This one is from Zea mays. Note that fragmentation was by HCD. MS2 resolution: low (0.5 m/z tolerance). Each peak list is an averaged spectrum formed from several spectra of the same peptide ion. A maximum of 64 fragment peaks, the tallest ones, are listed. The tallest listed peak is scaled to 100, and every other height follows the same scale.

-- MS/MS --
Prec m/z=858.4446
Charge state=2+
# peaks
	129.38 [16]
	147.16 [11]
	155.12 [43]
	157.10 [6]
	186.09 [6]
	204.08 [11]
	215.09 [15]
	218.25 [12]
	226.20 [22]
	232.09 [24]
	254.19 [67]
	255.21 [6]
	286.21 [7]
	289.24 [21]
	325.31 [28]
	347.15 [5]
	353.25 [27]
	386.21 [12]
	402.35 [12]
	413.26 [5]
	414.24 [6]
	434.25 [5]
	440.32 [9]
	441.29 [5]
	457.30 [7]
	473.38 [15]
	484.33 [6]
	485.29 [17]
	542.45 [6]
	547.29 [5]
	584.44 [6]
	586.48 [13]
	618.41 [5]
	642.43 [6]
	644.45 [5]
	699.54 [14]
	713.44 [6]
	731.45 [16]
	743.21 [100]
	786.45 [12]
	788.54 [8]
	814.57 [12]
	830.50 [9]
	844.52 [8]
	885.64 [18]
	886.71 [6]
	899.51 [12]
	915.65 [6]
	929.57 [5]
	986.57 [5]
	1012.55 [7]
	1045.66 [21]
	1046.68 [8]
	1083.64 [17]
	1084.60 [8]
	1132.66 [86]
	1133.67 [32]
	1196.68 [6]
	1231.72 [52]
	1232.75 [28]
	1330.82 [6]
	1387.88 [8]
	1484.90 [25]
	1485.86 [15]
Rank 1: AC[+57.0215]PGVVSC[+57.0215]ADILAIAAK, probability 99%
Modifications: carbamidomethylation on C2 and carbamidomethylation on C8
Elemental formula: C73H126N20O23S2
Monoisotopic mass: 1714.8746 Da
Residues whose order the peaks leave open: A1-C2
Fragment annotation:
m/z 147.16: y1 +K
m/z 218.25: y2 +A
m/z 289.24: y3 +A
m/z 402.35: y4 +I
m/z 473.38: y5 +A
m/z 586.48: y6 +L
m/z 699.54: y7 +I
m/z 814.57: y8 +D
m/z 885.64: y9 +A
m/z 1045.66: y10 +C[+57.0215]
m/z 1132.66: y11 +S
m/z 1231.72: y12 +V
m/z 1330.82: y13 +V
m/z 1387.88: y14 +G
m/z 1484.90: y15 +P
m/z 743.21: y15^2+
m/z 232.09: b2 +AC[+57.0215]
m/z 386.21: b4 +PG
m/z 485.29: b5 +V
m/z 584.44: b6 +V
m/z 215.09: b2-NH3
m/z 204.08: a2
m/z 457.30: a5
m/z 886.71: y9 M+1
m/z 1046.68: y10 M+1
m/z 1133.67: y11 M+1
m/z 1232.75: y12 M+1
m/z 1485.86: y15 M+1